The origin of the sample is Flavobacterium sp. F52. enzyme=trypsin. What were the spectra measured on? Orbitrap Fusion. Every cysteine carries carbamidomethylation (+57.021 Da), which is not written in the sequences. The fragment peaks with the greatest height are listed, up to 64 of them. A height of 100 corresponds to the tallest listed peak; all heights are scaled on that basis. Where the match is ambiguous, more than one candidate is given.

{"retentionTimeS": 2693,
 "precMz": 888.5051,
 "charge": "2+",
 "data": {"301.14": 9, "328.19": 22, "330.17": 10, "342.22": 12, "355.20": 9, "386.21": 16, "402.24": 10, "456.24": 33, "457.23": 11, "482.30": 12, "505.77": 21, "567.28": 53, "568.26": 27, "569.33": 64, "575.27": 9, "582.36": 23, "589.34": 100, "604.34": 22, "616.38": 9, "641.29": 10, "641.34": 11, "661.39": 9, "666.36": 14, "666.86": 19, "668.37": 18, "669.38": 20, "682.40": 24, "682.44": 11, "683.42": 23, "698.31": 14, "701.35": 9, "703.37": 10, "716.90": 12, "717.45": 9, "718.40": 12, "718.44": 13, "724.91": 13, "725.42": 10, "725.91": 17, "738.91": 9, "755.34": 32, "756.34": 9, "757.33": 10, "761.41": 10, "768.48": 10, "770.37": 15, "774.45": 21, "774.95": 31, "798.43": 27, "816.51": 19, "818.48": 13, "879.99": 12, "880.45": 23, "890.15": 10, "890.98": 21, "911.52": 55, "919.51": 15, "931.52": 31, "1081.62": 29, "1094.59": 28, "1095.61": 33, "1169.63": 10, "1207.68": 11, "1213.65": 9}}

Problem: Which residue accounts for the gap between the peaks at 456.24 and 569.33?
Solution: The spacing comes out at 113.09. That corresponds to leucine or isoleucine (L/I), residue mass 113.08.

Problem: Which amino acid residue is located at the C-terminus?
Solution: Arginine [R].

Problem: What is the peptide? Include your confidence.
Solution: {"DLVQLLYDVKPGFLR": "near certain"}

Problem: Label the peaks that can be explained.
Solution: 328.19 [b3], 456.24 [b4], 569.33 [b5], 589.34 [y5], 604.34 [y10++], 682.40 [b6], 717.45 [y6], 724.91 [y12++], 774.45 [y13++], 774.95 [y13++ isotope], 816.51 [y7], 879.99 [precursor-NH3++], 931.52 [y8], 1094.59 [y9], 1169.63 [b10-H2O], 1207.68 [y10]

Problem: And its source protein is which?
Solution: non-reducing end alpha-L-arabinofuranosidase (NU08_3555, A0A444VVK2, Flavobacterium anhuiense), residues 240 to 254; it is shared, with other genes numbering 2.

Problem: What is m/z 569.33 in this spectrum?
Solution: Peak at m/z 569.33, assigned b5: the first 5 residues (DLVQL), charge 1+.